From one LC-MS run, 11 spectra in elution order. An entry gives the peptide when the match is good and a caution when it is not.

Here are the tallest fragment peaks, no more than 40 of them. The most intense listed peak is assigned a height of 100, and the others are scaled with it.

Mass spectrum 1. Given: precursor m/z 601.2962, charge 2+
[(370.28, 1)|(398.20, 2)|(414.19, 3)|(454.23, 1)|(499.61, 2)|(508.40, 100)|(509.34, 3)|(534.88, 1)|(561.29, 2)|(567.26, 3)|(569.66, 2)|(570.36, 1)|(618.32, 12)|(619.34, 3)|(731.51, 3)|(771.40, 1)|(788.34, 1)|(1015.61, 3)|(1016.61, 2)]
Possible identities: no peptide assigned

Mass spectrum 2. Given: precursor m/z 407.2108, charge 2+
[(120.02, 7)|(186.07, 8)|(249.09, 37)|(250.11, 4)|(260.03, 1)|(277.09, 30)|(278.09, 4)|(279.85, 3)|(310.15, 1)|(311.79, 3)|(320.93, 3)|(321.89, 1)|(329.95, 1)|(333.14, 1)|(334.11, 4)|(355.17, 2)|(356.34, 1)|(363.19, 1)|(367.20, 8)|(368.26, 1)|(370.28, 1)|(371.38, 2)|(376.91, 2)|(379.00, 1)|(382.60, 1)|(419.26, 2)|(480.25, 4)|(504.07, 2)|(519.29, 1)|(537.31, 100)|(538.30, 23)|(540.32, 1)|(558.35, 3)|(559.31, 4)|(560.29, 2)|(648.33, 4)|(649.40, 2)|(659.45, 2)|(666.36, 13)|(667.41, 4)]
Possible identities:
1. FEGLGYK - 0.50
2. FEGIGYK - 0.50
These differ only by I and L, which have the same mass.
Peak identities (top candidate):
  537.31 y5
  249.09 a2
  277.09 b2
  538.30 y5 M+1
  666.36 y6
  367.20 y3
  480.25 y4
  648.33 y6-H2O
  334.11 b3
  419.26 a4
  649.40 y6-H2O M+1
  368.26 y3 M+1

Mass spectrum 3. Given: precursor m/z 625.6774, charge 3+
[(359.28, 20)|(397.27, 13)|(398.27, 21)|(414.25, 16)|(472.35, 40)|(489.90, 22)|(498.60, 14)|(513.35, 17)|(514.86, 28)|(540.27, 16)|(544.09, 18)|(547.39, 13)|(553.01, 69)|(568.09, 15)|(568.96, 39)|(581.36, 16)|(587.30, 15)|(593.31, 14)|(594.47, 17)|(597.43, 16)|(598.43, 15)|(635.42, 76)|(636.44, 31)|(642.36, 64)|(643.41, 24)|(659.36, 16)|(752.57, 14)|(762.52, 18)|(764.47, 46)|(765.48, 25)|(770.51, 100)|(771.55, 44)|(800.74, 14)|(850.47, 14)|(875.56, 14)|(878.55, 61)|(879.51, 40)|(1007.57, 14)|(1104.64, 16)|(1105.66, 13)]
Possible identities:
1. GSLRVEKPENEYLAIR as its M+1 isotope - 0.99
Peak identities:
  770.51 b7
  635.42 y5
  553.01 y9++
  642.36 b6
  878.55 y7
  764.47 y6
  771.55 b7 M+1
  879.51 y7 M+1
  472.35 y4
  636.44 y5 M+1
  765.48 y6 M+1
  643.41 b6 M+1
  489.90 b9-H2O++
  359.28 y3
  513.35 b5
  1104.64 y9
  414.25 b4
  1007.57 y8
  850.47 b15++ or b8-NH3
  752.57 b7-H2O
  397.27 b4-NH3
  1105.66 y9 M+1

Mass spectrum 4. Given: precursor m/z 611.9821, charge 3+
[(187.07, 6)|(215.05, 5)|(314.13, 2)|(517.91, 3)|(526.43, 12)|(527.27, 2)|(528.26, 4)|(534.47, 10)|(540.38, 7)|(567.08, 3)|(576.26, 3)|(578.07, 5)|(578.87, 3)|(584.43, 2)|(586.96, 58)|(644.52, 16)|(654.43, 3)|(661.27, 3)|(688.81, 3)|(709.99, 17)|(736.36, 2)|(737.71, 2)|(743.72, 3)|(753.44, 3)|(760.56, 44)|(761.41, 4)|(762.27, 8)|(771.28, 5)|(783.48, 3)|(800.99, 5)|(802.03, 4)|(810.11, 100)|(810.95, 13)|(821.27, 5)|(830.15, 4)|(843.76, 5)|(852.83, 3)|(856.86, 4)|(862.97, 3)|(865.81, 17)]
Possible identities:
1. TIVTMDPPNVGRDVYR as its M+1 isotope - 0.90
Peak identities:
  810.11 y14++
  586.96 y10++
  760.56 y13++
  709.99 y12++
  644.52 y11++
  187.07 a2
  215.05 b2
  830.15 b15++
  528.26 b5-H2O
  661.27 b6
  314.13 b3

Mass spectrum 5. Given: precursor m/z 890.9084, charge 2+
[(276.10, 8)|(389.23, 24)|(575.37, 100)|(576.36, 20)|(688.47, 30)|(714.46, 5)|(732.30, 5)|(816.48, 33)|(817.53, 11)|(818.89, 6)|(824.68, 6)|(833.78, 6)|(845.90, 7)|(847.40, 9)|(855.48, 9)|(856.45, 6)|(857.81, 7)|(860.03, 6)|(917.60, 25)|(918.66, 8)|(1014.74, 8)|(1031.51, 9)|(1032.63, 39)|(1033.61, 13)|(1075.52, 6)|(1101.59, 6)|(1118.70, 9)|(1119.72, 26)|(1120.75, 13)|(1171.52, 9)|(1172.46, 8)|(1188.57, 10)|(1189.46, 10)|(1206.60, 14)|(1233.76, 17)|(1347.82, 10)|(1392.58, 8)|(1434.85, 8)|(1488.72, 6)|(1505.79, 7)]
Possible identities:
1. N[+0.9840]GSSSNNSN[+0.9840]TQIWITR - 0.50
2. N[+0.9840]GSSSNN[+0.9840]SNTQIWITR - 0.35
3. N[+0.9840]GSSSN[+0.9840]NSNTQIWITR - 0.05
Localization is not certain.
Peak identities (top candidate):
  575.37 y4
  1032.63 y8
  816.48 y6
  688.47 y5
  1119.72 y9
  917.60 y7
  389.23 y3
  576.36 y4 M+1
  1233.76 y10
  1206.60 b12
  1120.75 y9 M+1
  1033.61 y8 M+1
  817.53 y6 M+1
  1189.46 b12-NH3
  1347.82 y11
  1188.57 b12-H2O
  847.40 b9-NH3
  1434.85 y12
  918.66 y7 M+1
  276.10 y2
  1014.74 y8-H2O
  1392.58 b13
  1505.79 b14
  1488.72 b14-NH3
  824.68 y15-H2O++
  1101.59 y9-H2O
  1075.52 b11-H2O
  833.78 y15++
  732.30 b8-NH3

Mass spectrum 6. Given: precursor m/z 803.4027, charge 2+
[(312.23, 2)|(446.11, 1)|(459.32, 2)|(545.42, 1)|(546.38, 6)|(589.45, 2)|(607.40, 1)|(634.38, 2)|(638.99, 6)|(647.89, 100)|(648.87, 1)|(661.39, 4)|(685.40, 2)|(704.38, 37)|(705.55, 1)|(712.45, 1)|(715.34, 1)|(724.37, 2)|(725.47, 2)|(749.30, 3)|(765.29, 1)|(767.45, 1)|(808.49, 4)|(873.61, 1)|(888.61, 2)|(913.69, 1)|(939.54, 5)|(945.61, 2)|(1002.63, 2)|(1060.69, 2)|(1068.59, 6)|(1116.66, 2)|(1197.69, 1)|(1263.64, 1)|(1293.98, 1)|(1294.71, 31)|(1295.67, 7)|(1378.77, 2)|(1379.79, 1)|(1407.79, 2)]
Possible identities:
1. VVIPEEMFN[+0.9840]SGNIR - 0.99
Peak identities:
  647.89 y11++
  704.38 y12++
  1294.71 y11
  1295.67 y11 M+1
  1068.59 y9
  546.38 y5
  638.99 y11-H2O++
  939.54 y8
  661.39 y6
  808.49 y7
  459.32 y4
  945.61 b8

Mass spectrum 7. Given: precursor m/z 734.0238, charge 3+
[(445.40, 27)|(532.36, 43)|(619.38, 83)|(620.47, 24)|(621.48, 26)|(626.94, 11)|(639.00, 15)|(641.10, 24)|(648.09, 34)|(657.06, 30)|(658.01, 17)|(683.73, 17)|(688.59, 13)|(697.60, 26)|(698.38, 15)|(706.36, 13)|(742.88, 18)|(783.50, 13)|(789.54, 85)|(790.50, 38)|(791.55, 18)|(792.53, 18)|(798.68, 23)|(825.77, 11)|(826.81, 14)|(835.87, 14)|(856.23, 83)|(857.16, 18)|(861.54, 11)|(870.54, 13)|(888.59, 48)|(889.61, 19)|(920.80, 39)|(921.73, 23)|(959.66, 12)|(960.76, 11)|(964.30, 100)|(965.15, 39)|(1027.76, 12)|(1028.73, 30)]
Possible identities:
1. SGESEDTTIADLAVAVSSGQIK, carrying a sodium ion in place of a proton (+21.982 Da) at an undetermined site - 0.90
Peak identities:
  964.30 y19++
  789.54 y8
  619.38 y6
  856.23 y17++
  888.59 y9
  532.36 y5
  920.80 y18++
  790.50 y8 M+1
  648.09 b13-H2O++
  1028.73 y20++
  657.06 b13++
  445.40 y4
  697.60 y14++ or b14-H2O++
  621.48 b12++
  641.10 y13++
  620.47 y6 M+1
  798.68 y16++
  889.61 y9 M+1
  688.59 y14-H2O++
  870.54 y9-H2O
  706.36 b7
  959.66 y10
  1027.76 b21++

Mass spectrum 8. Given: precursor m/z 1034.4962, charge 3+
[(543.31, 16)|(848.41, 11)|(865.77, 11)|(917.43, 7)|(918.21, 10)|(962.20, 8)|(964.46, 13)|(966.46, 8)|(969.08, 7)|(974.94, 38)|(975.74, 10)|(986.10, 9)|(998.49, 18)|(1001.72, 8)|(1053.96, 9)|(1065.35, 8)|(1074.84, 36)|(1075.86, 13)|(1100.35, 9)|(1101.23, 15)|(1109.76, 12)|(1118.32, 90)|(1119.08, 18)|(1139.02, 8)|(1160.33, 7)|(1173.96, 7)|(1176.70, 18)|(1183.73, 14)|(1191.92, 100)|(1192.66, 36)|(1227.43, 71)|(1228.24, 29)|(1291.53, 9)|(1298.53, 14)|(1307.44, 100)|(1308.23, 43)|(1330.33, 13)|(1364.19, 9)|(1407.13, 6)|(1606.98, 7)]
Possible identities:
1. ATDSIC[+57.0215]AFSSLN[+0.9840]NLFEFSSTNNHPWLK - 0.45
2. ATDSIC[+57.0215]AFSSLNNLFEFSSTNNHPWLK as its M+1 isotope - 0.25
3. ATDSIC[+57.0215]AFSSLNN[+0.9840]LFEFSSTNNHPWLK - 0.15
The 1 Da shift has two readings: isotope or deamidation.
Peak identities (top candidate):
  1191.92 y20++
  1307.44 y22++
  1118.32 y19++
  1227.43 y21++
  974.94 y16++
  1074.84 y18++
  543.31 y4
  1298.53 y22-H2O++
  1183.73 y10 or y20-NH3++
  1109.76 y19-H2O++
  848.41 b8-H2O
  1364.19 y23++
  917.43 y15++
  1606.98 y13

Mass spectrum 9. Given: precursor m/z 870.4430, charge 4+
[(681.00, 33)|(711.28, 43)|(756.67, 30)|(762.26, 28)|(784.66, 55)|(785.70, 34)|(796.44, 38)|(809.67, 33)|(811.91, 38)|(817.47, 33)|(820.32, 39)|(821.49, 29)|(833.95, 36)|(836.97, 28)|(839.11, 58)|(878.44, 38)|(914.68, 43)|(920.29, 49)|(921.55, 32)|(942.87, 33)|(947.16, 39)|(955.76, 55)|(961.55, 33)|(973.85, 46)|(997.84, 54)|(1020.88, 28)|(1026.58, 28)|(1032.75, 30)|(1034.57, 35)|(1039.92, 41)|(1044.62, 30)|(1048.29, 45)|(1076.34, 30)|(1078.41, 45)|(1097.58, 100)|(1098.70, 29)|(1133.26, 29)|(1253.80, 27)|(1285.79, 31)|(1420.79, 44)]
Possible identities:
1. EVMEFVDALKEEFGVDPSAVAVAATPVATEEVK as its M+1 isotope - 0.90
Peak identities:
  784.66 b13++
  920.29 b16++
  973.85 y9
  1420.79 b12
  878.44 y18++
  1034.57 b9
  921.55 b8
  1285.79 y13
  1044.62 y10
  1026.58 y10-H2O
  1020.88 y21-H2O++

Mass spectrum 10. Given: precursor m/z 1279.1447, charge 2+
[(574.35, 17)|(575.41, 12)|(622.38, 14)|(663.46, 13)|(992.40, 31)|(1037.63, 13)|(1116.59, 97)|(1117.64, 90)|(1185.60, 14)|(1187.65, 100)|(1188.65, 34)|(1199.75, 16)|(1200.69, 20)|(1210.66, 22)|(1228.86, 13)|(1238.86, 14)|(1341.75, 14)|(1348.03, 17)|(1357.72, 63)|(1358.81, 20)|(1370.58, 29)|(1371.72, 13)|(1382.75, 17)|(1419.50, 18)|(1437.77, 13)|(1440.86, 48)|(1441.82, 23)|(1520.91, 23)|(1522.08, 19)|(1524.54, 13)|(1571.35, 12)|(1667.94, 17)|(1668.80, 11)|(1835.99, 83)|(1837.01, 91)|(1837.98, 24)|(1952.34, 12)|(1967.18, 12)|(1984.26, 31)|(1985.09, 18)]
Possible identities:
1. FDLVVFPAFYGIAPDIQGENSEK as its M+1 isotope - 0.90
Peak identities:
  1187.65 y11
  1116.59 y10
  1837.01 y17 M+1
  1835.99 y17
  1357.72 y13
  1440.86 b13
  1188.65 y11 M+1
  992.40 y18++
  1520.91 y14
  1441.82 b13 M+1
  1358.81 y13 M+1
  1522.08 y14 M+1
  574.35 b5
  1667.94 y15
  1199.75 b10
  1238.86 b11-H2O
  663.46 y6
  1668.80 y15 M+1

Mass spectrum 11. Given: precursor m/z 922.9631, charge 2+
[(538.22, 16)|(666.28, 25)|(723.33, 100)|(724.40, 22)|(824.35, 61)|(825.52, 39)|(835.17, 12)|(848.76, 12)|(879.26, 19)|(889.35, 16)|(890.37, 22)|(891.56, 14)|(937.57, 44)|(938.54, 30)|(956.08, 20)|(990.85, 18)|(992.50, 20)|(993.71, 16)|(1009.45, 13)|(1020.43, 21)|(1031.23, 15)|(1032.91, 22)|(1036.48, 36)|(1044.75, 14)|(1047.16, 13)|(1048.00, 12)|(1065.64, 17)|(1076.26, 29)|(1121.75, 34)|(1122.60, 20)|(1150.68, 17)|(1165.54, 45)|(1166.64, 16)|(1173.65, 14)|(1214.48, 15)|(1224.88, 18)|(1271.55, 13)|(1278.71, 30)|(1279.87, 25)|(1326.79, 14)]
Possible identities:
1. FFDGVIEVITGPMFSGK as its M+1 isotope - 0.90
Peak identities:
  723.33 y7
  824.35 y8
  1165.54 y11
  937.57 y9
  825.52 y8 M+1
  1036.48 y10
  938.54 y9 M+1
  1278.71 y12
  666.28 y6
  1279.87 y12 M+1
  724.40 y7 M+1
  1020.43 b9
  992.50 a9
  1166.64 y11 M+1
  889.35 b8-H2O
  538.22 a5

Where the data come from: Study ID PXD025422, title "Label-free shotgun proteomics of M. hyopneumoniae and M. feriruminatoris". The study covers Mesomycoplasma hyopneumoniae 232 and Mycoplasma feriruminatoris. Conditions of this sample: strain: 232; material: cells; medium: Hayflick medium without glucose with 0.5% sodium pyruvate; time: 48 h growth. Peptides were generated by digestion with trypsin. Run on LTQ Orbitrap Velos, fragmented with CID. Fragment m/z values are accurate only to about 0.5.